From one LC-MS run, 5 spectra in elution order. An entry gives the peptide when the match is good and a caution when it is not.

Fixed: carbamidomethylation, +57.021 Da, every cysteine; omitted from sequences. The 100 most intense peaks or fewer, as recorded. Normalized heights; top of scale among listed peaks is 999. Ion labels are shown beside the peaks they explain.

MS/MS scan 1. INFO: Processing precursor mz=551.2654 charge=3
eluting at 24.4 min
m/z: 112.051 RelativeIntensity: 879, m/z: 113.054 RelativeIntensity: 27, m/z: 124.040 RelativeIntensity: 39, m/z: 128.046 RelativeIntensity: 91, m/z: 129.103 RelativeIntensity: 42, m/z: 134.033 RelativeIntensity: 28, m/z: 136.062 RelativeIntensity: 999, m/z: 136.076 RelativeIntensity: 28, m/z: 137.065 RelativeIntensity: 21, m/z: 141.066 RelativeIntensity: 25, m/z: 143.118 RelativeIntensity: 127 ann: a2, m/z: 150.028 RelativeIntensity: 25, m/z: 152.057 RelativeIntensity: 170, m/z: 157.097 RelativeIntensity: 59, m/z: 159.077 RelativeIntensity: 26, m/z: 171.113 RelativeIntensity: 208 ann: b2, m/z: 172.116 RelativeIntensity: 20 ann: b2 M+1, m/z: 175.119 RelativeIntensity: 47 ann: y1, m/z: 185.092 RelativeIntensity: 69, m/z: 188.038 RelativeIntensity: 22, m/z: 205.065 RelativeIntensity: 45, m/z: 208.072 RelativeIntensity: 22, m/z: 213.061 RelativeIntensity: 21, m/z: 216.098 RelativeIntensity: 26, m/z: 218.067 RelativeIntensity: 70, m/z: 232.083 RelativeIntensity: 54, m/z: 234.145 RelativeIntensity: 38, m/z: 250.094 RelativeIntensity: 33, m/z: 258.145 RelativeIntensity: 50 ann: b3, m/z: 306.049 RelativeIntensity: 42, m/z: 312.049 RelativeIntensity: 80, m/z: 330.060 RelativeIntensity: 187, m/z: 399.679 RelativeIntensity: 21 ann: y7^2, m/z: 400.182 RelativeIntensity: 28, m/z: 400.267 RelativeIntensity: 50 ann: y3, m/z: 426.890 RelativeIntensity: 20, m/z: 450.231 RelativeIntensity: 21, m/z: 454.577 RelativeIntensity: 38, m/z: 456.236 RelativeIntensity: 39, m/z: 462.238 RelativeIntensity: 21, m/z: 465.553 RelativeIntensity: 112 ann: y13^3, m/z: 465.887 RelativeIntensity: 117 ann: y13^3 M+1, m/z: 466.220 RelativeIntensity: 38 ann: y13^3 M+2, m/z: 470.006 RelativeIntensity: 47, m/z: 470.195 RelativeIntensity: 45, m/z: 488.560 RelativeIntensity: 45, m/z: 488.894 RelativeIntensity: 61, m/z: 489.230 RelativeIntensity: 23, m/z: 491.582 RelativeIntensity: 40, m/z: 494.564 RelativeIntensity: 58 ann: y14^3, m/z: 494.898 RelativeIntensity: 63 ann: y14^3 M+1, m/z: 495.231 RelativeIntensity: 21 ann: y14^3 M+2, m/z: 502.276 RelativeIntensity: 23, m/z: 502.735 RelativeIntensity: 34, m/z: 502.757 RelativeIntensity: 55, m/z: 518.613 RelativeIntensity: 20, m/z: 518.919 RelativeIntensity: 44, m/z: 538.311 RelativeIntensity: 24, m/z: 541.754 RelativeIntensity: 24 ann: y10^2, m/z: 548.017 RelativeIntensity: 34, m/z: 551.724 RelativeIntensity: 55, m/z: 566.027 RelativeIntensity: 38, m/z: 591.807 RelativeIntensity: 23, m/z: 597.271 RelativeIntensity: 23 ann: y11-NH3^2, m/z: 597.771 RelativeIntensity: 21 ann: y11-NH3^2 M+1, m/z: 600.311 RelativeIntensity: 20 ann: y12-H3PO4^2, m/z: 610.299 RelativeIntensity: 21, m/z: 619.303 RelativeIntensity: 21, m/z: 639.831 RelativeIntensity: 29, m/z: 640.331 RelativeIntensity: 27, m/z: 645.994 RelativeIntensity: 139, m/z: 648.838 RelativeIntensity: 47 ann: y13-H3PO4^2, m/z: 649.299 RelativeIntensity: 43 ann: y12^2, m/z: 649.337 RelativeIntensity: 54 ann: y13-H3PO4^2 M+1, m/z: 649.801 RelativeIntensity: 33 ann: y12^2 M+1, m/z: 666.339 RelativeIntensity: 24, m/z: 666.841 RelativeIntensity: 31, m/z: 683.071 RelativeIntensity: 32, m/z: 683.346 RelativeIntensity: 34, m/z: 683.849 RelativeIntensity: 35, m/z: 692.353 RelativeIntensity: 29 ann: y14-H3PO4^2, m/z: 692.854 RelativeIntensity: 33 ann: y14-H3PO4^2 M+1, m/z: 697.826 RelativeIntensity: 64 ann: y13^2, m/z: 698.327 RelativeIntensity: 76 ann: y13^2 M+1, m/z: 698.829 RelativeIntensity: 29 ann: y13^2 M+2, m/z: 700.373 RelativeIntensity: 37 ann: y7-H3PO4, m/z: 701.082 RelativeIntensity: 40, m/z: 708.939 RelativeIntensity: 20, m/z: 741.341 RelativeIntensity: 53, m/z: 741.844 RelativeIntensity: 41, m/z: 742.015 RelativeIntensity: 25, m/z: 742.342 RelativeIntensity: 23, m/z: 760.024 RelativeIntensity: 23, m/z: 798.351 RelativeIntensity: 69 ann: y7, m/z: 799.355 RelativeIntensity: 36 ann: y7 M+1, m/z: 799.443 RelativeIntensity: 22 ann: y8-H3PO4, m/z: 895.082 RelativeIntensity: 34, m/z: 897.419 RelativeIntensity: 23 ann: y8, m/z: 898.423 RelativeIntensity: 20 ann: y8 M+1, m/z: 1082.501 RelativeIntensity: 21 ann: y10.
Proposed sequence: VASPSQGQVGSSS[Phospho]PKR (0.75) or VASPSQGQVGSS[Phospho]SPKR (0.15) or VASPSQGQVGS[Phospho]SSPKR (0.10)
The fragments leave the site open.

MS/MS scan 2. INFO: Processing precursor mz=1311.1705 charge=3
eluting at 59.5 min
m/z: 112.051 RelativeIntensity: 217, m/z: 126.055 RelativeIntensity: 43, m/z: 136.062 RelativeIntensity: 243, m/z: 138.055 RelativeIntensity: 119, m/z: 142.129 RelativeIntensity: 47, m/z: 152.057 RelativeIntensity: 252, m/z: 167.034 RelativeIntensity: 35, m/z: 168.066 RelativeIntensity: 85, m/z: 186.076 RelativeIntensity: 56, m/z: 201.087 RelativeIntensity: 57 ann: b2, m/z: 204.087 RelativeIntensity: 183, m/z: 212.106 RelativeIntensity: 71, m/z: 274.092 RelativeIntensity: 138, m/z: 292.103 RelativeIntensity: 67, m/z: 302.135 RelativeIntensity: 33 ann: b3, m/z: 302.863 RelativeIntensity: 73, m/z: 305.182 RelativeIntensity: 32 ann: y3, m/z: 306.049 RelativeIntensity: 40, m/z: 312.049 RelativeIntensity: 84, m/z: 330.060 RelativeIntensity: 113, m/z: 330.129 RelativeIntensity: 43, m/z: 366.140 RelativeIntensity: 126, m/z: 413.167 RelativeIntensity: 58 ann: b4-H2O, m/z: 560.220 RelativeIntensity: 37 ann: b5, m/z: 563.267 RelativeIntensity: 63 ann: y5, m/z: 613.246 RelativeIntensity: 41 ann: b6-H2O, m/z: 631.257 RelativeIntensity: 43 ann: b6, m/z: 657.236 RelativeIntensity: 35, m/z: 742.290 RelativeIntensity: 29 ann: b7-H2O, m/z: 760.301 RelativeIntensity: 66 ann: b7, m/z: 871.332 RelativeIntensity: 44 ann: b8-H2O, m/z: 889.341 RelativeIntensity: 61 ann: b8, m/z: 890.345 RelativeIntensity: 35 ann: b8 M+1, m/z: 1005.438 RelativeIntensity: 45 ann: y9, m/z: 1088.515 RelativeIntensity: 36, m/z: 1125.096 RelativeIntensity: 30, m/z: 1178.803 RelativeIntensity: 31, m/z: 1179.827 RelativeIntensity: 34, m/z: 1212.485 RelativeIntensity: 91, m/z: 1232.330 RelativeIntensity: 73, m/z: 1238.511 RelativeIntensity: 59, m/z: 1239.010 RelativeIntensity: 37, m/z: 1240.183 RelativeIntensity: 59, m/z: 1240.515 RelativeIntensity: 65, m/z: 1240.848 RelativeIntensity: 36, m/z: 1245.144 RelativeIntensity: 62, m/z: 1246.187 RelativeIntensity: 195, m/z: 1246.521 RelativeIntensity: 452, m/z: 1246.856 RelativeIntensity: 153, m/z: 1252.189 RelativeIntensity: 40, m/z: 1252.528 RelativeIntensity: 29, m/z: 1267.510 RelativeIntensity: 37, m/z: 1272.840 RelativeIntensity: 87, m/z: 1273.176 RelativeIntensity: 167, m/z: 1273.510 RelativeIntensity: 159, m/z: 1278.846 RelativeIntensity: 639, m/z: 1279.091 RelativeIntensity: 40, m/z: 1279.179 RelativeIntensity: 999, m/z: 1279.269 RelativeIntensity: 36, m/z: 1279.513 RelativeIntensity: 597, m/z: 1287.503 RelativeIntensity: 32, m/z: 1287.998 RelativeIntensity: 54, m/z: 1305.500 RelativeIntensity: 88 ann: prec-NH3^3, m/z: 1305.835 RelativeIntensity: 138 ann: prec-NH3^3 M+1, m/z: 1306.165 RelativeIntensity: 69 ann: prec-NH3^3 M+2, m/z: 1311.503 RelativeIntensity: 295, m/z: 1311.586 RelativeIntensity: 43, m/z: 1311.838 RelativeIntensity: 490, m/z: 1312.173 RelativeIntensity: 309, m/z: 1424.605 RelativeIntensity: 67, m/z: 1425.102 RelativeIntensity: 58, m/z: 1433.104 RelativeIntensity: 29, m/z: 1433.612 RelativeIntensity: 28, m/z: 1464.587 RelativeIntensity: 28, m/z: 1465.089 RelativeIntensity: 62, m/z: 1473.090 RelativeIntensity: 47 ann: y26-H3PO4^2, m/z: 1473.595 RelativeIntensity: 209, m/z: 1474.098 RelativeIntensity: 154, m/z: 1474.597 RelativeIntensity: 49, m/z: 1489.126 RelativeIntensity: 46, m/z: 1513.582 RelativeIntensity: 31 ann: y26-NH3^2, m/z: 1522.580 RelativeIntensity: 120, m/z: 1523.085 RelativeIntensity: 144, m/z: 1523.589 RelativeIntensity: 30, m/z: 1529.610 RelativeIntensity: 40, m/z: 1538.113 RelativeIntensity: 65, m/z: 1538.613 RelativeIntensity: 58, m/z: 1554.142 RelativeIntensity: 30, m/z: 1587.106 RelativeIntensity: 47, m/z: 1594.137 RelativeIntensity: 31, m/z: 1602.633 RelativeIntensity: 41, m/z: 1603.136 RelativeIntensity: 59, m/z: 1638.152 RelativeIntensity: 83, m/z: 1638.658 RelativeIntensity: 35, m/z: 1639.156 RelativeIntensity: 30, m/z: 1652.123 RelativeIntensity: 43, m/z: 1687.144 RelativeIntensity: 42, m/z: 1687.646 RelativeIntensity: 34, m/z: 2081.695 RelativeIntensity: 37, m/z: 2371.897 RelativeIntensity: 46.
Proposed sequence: AETEEAEEPEEDGEEHVCVSAS[Phospho]KHS[Phospho]PTEDEESAK (0.45) or AETEEAEEPEEDGEEHVCVS[Phospho]ASKHS[Phospho]PTEDEESAK (0.40) or AETEEAEEPEEDGEEHVCVS[Phospho]AS[Phospho]KHSPTEDEESAK (0.05)
The fragments leave the site open.

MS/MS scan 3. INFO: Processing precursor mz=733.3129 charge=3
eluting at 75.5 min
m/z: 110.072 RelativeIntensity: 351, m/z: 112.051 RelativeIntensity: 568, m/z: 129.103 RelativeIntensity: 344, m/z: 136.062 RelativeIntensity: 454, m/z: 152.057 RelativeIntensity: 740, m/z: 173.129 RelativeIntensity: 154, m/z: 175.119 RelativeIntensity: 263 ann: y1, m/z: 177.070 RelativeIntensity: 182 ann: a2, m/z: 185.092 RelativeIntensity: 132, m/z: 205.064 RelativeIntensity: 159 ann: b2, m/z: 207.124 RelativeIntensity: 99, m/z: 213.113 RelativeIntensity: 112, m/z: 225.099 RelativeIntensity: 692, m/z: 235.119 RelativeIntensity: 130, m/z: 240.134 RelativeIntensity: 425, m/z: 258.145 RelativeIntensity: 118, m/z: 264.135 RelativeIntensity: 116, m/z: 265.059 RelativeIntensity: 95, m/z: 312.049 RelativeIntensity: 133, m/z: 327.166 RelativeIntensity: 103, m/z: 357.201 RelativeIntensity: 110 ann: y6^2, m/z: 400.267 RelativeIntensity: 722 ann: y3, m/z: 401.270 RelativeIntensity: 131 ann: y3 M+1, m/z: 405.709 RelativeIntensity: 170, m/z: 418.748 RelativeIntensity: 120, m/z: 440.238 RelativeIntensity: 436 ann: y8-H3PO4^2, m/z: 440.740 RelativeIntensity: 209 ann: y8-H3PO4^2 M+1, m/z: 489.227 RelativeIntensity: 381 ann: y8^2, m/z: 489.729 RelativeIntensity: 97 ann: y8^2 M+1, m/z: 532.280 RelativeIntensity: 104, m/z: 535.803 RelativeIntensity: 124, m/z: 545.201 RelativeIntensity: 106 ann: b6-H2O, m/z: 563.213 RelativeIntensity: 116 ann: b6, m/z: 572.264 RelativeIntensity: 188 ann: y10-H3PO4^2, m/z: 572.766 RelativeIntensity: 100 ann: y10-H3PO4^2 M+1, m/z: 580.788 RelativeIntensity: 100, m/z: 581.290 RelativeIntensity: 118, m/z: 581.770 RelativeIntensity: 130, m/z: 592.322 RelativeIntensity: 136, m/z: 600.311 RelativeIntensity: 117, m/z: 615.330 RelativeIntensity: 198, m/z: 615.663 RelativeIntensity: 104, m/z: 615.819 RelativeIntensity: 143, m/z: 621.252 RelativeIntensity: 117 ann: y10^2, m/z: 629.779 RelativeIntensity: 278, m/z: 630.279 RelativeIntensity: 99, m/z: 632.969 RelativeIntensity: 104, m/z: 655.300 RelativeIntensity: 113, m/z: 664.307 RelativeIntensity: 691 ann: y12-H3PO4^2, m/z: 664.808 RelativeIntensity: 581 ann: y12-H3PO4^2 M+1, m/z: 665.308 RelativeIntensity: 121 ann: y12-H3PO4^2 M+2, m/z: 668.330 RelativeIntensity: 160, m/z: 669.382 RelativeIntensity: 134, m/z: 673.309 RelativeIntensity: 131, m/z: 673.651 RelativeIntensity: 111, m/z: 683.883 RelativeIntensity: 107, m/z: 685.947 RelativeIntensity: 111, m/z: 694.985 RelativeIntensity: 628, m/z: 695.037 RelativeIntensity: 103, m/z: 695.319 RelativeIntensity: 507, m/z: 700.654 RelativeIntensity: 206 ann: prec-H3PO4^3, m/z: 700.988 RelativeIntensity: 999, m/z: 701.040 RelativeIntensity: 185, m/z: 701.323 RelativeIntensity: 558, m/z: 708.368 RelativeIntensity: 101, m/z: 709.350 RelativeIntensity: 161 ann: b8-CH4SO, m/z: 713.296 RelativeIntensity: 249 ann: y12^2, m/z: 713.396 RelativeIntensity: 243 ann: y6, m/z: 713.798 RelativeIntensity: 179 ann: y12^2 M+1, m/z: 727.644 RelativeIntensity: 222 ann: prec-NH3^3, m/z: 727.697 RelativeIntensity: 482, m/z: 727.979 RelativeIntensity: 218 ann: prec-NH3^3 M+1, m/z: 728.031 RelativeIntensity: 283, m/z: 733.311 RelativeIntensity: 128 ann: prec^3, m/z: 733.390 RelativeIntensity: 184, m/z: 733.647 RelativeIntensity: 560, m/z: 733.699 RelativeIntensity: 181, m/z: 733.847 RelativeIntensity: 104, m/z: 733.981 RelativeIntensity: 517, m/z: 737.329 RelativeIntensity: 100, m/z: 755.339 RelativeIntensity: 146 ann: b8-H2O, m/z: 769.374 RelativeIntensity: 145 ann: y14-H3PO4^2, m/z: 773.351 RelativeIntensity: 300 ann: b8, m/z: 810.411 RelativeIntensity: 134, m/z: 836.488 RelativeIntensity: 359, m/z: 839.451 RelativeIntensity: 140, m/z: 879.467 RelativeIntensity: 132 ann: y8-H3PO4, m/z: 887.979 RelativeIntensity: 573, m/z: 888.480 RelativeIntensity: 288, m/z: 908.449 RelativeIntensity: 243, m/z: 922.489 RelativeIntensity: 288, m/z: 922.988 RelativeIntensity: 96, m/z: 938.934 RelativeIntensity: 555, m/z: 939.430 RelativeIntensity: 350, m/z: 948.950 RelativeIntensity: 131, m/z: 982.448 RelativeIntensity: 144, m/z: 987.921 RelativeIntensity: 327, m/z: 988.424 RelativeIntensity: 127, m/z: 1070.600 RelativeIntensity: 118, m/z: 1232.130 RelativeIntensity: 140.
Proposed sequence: M[Oxidation]GPSSSPIPSPS[Phospho]PS[Phospho]PTDPKR (0.85) or M[Oxidation]GPSSSPIPS[Phospho]PSPS[Phospho]PTDPKR (0.05)
The fragments leave the site open.
Molecular formula: C86H142N24O37P2S; Backbone bonds with an ion: 8 of 19

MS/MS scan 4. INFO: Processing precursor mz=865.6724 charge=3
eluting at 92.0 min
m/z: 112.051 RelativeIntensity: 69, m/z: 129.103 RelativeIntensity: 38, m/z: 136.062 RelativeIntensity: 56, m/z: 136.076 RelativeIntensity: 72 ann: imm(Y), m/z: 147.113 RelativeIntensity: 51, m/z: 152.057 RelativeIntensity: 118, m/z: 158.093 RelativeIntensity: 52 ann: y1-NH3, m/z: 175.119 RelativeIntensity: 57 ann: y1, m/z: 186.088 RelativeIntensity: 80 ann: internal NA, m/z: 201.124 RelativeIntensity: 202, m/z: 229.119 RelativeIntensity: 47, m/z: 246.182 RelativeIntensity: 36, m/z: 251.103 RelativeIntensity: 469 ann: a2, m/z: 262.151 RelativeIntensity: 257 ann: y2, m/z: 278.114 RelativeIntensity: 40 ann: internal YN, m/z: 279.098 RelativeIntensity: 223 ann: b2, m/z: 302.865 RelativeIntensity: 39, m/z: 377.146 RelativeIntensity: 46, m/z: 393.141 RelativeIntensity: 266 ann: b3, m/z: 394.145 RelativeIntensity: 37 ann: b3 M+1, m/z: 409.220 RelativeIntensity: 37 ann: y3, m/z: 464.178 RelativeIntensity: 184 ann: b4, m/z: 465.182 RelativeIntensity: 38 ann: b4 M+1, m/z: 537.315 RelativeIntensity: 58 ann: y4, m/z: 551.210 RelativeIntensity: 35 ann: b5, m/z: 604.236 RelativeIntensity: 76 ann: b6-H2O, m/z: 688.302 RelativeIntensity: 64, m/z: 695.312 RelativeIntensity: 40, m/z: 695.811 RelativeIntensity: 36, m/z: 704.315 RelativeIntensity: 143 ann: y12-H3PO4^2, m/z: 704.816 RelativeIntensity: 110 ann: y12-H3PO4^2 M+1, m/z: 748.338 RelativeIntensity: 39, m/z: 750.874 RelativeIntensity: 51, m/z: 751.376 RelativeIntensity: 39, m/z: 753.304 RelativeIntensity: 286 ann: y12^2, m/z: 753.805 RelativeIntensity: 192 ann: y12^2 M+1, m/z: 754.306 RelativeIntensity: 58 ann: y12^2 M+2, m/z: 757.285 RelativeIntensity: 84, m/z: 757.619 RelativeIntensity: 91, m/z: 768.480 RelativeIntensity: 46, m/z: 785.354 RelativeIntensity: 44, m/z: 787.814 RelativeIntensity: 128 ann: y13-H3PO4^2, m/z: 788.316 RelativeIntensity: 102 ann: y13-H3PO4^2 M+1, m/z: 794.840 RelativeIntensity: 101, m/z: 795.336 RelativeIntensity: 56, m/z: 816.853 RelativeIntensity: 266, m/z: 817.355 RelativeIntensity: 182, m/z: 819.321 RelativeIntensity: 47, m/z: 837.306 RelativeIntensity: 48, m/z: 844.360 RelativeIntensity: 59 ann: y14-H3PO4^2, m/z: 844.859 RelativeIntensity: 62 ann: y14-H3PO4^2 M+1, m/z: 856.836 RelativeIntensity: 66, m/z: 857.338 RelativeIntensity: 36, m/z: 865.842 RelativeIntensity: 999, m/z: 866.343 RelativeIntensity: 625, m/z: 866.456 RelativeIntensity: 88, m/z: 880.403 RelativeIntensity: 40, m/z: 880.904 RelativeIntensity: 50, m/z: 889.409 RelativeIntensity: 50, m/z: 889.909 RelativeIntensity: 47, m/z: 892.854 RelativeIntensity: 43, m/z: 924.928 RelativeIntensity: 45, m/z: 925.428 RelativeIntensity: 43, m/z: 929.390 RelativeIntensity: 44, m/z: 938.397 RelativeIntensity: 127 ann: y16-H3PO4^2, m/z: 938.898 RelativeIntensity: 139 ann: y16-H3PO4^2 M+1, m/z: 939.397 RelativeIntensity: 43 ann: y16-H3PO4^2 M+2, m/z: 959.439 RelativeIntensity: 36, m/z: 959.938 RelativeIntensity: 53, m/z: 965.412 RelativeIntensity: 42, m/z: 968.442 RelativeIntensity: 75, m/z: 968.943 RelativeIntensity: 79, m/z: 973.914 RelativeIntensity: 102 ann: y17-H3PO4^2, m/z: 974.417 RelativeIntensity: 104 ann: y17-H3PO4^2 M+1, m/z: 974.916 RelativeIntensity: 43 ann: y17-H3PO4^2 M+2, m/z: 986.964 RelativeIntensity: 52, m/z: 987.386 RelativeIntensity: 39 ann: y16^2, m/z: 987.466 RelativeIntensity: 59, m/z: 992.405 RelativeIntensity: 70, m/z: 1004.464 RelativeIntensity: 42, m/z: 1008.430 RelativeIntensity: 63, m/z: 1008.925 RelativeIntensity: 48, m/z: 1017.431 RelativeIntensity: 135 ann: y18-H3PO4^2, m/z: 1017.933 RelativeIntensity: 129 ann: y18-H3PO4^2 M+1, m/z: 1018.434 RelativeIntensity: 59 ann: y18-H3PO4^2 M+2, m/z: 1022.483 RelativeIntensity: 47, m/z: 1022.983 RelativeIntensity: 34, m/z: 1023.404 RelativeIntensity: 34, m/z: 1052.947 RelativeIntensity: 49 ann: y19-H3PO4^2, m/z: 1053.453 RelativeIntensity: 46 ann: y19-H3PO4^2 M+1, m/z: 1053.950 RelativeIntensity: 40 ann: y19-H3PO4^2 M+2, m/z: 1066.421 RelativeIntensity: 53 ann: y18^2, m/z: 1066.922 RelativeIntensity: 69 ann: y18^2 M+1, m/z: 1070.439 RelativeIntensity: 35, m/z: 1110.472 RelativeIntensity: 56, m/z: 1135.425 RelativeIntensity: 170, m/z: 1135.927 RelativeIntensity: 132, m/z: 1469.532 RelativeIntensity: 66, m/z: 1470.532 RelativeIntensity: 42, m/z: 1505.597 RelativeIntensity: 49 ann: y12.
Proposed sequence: DYNASASTIS[Phospho]PPSS[Phospho]M[Oxidation]EEDKFSR (0.55) or DYNASASTIS[Phospho]PPS[Phospho]SM[Oxidation]EEDKFSR (0.45)
The fragments leave the site open.

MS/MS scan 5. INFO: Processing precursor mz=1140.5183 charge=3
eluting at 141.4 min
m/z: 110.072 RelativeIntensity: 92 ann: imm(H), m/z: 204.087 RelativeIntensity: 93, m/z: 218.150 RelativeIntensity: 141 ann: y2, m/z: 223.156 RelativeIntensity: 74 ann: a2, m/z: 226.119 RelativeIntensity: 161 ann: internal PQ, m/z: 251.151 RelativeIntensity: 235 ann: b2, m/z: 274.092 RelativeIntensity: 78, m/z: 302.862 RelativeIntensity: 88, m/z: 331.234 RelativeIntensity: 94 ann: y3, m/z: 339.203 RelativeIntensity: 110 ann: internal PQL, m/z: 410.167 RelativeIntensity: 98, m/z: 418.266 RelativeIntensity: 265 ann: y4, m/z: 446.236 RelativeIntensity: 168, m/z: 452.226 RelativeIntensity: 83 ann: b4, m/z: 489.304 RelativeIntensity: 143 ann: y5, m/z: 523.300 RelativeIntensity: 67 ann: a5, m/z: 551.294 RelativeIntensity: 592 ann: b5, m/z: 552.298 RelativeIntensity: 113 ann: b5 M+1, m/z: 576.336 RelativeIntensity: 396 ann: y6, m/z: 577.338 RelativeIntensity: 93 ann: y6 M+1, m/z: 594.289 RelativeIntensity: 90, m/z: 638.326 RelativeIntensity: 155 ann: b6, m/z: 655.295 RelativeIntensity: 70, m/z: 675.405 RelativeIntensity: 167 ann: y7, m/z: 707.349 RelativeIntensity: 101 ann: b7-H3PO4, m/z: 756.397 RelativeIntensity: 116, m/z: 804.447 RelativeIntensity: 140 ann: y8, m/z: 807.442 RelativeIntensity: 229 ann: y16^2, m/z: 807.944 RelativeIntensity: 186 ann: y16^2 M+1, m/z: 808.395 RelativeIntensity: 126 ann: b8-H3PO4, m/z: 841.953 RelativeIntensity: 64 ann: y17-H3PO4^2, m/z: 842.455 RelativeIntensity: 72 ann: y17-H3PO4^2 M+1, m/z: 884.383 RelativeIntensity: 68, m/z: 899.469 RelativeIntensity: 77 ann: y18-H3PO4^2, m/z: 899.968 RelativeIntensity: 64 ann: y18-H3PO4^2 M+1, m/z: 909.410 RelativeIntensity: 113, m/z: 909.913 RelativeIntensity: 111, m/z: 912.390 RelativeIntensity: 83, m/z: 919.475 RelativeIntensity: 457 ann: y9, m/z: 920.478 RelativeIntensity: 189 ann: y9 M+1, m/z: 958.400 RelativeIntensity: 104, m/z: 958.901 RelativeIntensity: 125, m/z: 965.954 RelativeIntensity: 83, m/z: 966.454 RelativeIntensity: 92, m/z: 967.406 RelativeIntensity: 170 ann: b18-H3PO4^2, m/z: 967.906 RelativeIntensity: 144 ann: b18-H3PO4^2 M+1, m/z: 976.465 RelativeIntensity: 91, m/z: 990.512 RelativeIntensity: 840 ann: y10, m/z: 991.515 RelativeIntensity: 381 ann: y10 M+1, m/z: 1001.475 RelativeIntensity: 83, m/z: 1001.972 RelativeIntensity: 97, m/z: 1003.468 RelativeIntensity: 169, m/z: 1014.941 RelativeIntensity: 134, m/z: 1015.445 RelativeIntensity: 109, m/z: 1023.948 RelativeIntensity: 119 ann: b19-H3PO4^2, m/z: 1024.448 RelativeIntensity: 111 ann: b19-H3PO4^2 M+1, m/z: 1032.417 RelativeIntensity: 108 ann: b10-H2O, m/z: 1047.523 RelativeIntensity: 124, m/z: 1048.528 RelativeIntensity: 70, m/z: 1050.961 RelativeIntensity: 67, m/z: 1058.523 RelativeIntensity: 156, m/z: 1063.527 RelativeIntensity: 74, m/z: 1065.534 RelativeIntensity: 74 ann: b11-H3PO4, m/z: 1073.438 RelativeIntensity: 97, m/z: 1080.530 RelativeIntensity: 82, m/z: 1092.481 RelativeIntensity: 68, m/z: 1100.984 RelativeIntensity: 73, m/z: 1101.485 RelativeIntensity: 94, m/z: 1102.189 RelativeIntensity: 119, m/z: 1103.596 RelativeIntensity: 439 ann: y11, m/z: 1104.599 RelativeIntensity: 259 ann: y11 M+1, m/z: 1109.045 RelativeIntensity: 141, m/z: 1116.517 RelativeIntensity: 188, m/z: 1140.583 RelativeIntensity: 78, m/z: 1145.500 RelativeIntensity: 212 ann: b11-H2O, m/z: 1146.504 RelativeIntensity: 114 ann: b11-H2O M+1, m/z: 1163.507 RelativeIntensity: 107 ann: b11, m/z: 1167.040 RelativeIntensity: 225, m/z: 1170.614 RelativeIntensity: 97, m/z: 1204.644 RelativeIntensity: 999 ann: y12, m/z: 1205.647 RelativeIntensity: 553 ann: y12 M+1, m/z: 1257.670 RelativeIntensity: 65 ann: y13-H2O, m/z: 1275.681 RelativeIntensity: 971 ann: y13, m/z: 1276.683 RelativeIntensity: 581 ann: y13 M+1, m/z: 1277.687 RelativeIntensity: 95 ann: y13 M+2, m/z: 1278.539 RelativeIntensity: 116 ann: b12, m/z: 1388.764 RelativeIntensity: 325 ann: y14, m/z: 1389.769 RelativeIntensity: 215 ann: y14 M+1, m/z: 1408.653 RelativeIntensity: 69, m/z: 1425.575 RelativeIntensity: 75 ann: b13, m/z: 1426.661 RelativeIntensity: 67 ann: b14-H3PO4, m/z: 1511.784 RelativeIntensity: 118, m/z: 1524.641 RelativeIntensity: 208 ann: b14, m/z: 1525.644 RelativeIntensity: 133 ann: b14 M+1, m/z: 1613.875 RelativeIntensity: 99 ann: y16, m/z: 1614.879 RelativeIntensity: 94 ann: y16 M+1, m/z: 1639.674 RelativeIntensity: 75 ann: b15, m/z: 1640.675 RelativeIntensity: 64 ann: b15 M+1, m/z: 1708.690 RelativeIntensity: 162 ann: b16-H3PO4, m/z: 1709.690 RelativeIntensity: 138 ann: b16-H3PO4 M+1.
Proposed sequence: HLSNVSS[Phospho]TGSIDM[Oxidation]VDS[Phospho]PQLATLADEVSASLAK (0.70) or HLSNVSST[Phospho]GSIDM[Oxidation]VDS[Phospho]PQLATLADEVSASLAK (0.25)
The fragments leave the site open.

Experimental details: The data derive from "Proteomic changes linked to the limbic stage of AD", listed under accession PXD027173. The sample is from Homo sapiens. Digestion protease: trypsin. For these measurements the instrument was Q Exactive HF and fragmentation was done by HCD.